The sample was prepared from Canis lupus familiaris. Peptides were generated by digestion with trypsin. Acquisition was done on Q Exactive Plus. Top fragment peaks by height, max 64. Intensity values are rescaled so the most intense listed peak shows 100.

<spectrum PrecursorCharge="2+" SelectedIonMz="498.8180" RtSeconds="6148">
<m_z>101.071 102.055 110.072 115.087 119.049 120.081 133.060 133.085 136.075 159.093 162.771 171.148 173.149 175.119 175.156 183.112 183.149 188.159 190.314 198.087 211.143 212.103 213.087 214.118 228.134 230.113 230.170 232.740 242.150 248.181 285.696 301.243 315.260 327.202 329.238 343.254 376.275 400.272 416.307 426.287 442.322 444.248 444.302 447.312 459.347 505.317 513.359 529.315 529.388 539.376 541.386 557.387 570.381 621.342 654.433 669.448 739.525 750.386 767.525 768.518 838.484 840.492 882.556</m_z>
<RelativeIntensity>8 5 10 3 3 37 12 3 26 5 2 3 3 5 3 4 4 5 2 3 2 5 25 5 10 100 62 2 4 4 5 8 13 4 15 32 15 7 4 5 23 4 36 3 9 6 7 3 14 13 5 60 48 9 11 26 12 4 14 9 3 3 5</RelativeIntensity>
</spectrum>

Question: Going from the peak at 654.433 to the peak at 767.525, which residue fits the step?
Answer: Spacing 113.092 -> leucine or isoleucine (L/I), residue mass 113.084.

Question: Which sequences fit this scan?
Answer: [+229.1629]-ITIPLPN
Match probability: 98%

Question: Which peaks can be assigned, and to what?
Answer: 133.060: y1; 183.149: int(IP-CO); 211.143: int(IP); 212.103: y2-H2O; 213.087: y2-NH3; 230.113: y2; 230.170: tag ion; 315.260: a1; 343.254: b1; 416.307: a2; 426.287: b2-H2O; 444.302: b2; 529.388: a3; 539.376: b3-H2O; 557.387: b3; 654.433: b4; 739.525: a5; 767.525: b5

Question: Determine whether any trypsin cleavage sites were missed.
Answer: Count: 0.

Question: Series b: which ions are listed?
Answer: b1, b2, b3, b4 and b5.

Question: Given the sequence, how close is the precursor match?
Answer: The mass error is -0.4 ppm, as the calculated m/z is 498.8182.